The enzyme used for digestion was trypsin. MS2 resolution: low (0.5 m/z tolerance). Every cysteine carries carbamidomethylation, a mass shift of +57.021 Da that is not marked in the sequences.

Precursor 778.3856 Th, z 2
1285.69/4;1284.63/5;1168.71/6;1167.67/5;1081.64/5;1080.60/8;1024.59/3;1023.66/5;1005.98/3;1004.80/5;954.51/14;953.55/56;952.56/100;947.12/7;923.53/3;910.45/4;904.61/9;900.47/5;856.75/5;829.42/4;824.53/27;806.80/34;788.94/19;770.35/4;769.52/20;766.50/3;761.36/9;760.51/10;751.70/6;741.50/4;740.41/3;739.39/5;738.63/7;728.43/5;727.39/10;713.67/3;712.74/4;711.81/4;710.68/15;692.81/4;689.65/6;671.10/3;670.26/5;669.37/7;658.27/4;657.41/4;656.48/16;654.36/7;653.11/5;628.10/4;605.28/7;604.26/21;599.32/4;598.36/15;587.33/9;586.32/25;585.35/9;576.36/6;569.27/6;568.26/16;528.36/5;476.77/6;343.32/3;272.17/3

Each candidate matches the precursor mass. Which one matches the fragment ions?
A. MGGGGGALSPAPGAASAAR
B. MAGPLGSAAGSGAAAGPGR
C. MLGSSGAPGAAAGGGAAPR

C. b and y ions matched: 5 for A, 5 for B and 17 for C.

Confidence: very strong
Fragment matches: [(272.17, "y2"), (343.32, "y3"), (476.77, "y12++"), (528.36, "y6"), (568.26, "y7-NH3"), (569.27, "y7-NH3 isotope"), (576.36, "a7"), (585.35, "y7"), (586.32, "b7-H2O"), (587.33, "b7-H2O isotope"), (604.26, "b7"), (605.28, "b7 isotope"), (656.48, "y8 or y17++"), (727.39, "y9"), (728.43, "y9 isotope"), (769.52, "prec-H2O++"), (829.42, "b10"), (900.47, "b11"), (952.56, "y12"), (953.55, "y12 isotope"), (1023.66, "y13"), (1024.59, "y13 isotope"), (1080.60, "y14"), (1081.64, "y14 isotope"), (1167.67, "y15"), (1284.63, "b17"), (1285.69, "b17 isotope")]